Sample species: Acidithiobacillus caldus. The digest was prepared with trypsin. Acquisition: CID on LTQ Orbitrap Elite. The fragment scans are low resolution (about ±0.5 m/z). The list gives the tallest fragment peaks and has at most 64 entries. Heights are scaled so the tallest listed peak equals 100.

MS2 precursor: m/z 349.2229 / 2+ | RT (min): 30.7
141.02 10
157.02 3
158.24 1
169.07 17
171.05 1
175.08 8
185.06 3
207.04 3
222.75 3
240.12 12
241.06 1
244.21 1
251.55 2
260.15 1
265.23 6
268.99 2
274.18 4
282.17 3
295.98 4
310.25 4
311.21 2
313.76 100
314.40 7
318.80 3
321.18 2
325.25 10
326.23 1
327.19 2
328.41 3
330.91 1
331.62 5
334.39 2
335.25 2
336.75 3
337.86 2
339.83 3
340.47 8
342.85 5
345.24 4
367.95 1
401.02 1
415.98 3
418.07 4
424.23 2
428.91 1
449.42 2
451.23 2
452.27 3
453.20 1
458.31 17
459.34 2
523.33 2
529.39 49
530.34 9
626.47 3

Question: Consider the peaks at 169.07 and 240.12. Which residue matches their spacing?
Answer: A gap of 71.05 fits alanine (A), residue mass 71.04.

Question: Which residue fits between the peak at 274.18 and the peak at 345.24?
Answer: The spacing of 71.06 matches alanine (A), whose residue mass is 71.04.

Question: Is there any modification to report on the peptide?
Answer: No reportable modification.

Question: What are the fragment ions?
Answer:
y1	175.08
y2	274.18
y3	345.24
y4	458.31
y5	529.39
y5^2+	265.23
y6	626.47
y6^2+	313.76
b2	169.07
b3	240.12
b5	424.23
a2	141.02
a4	325.25
parent-H2O^2+	340.47
y4 isotope	459.34
y5 isotope	530.34

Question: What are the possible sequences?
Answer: APAIAVR (very strong, 99%)

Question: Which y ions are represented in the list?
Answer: y1, y2, y3, y4, y5 and y6.

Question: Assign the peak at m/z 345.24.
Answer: Identity of m/z 345.24: y3 - the last 3 residues (AVR), charge 1+.

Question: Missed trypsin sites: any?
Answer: No missed cleavages.